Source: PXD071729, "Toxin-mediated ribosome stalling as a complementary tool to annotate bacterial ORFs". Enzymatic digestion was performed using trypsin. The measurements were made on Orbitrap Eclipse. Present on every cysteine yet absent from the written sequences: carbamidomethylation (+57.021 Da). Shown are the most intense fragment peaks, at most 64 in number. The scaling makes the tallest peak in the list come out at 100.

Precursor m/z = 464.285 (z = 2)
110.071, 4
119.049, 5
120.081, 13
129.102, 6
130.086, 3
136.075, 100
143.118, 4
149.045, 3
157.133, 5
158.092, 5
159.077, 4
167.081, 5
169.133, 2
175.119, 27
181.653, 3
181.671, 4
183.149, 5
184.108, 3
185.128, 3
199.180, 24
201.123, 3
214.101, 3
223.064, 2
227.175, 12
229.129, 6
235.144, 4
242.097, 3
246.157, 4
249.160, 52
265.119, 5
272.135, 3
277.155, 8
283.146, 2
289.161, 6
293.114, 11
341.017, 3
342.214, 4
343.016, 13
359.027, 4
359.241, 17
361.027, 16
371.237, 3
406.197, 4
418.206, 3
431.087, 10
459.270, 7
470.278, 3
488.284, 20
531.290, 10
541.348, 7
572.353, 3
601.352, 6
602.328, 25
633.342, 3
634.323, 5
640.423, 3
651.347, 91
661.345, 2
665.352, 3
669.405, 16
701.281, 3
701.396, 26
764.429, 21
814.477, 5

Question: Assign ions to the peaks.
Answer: 158.092: y1-NH3; 175.119: y1; 199.180: a2; 227.175: b2; 272.135: y2-NH3; 289.161: y2; 418.206: y3; 531.290: y4; 602.328: y5; 701.396: y6; 814.477: y7

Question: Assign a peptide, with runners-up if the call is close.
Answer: LLVALENR [99%]

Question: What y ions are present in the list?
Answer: y1, y2, y3, y4, y5, y6 and y7.

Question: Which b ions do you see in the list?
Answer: b2.